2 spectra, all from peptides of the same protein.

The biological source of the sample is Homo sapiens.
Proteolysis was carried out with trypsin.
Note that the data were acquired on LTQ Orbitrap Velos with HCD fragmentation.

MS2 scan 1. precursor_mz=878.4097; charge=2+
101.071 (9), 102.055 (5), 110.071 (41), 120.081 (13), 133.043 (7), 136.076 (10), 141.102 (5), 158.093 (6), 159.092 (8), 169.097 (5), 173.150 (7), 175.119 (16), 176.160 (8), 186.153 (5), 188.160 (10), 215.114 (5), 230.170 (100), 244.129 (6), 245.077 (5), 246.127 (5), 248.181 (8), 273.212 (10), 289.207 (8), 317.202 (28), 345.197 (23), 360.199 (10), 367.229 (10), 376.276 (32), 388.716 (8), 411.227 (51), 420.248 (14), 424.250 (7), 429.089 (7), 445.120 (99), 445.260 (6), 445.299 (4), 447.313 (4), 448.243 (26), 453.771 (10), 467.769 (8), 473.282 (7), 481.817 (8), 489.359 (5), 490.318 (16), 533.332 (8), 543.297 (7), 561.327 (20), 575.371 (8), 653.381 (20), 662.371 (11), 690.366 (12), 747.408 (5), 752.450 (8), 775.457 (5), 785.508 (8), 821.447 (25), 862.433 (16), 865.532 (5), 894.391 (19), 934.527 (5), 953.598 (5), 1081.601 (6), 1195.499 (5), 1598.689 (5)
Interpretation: [+229.1629]-SMIWDC[+57.0215]TC[+57.0215]IGAGR
Assignment confidence: high
Could also be: none close
Peak labels:
175.119  y1 +R
360.199  y4 +GAG
473.282  y5 +I
894.391  y8 +C[+57.0215]TC[+57.0215]
1195.499  y10 +WD
317.202  b1 +[+229.1629]-S
448.243  b2 +M
561.327  b3 +I
747.408  b4 +W
862.433  b5 +D
158.093  y1-17
215.114  y2-17
289.207  a1
420.248  a2
533.332  a3
133.043  imm C(cam)
159.092  imm W
230.170  tag ion

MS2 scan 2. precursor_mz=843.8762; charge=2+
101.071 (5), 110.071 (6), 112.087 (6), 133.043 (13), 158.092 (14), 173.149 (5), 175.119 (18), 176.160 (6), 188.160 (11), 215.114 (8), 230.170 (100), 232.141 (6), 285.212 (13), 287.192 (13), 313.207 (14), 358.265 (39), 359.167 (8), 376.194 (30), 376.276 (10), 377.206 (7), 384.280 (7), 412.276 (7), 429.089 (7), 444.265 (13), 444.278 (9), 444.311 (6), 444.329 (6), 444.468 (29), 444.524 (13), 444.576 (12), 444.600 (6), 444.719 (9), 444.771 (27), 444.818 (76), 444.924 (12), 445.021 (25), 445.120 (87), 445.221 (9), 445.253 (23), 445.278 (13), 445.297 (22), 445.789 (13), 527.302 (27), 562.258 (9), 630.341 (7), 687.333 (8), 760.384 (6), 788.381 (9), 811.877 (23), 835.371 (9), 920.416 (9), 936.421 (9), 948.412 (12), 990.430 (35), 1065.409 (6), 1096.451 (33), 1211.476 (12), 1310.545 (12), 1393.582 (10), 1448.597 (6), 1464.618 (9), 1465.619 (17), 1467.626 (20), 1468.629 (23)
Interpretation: [+229.1629]-M[+15.9949]VDC[+57.0215]TC[+57.0215]LGEGSGR
Assignment confidence: high
Could also be: none close
Peak labels:
175.119  y1 +R
232.141  y2 +G
376.194  y4 +GS
562.258  y6 +GE
835.371  y8 +C[+57.0215]L
936.421  y9 +T
1096.451  y10 +C[+57.0215]
1211.476  y11 +D
1310.545  y12 +V
377.206  b1 +[+229.1629]-M[+15.9949]
158.092  y1-17
215.114  y2-17
359.167  y4-17
412.276  b2-64
527.302  b3-64
687.333  b4-64
788.381  b5-64
948.412  b6-64
811.877  precursor-64^2
112.087  imm R-17
133.043  imm C(cam)
230.170  tag ion

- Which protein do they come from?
  Fibronectin (FN1, P02751).